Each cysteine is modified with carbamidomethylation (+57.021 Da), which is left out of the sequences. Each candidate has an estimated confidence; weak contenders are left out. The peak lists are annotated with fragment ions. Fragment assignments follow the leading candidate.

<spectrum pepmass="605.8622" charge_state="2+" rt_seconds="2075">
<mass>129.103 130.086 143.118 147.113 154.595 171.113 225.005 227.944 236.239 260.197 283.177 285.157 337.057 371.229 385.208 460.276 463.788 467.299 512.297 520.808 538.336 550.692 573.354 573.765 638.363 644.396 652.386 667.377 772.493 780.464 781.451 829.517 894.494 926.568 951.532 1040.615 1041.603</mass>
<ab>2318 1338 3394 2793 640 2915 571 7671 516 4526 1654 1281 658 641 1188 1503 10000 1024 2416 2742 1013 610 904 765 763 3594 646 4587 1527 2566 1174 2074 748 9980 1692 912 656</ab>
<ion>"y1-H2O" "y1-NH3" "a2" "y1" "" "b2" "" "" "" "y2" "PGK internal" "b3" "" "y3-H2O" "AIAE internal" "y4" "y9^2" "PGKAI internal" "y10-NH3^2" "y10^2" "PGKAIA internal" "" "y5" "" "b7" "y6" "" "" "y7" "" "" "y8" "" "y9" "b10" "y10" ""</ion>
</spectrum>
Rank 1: GLNPGKAIAEIK
Est. probability: 99%
Not ruled out: none found
Bond coverage: 9 of 11 | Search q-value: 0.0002 | Order taken from the database: G1-L2, A9-E10

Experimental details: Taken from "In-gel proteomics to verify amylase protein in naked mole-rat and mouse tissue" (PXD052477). The study covers Mus musculus and Heterocephalus glaber. Conditions of this sample: extract: in-gel tryptic digest. Protease: trypsin. The fragmentation method was HCD, and the measurements were made on Orbitrap Exploris 480.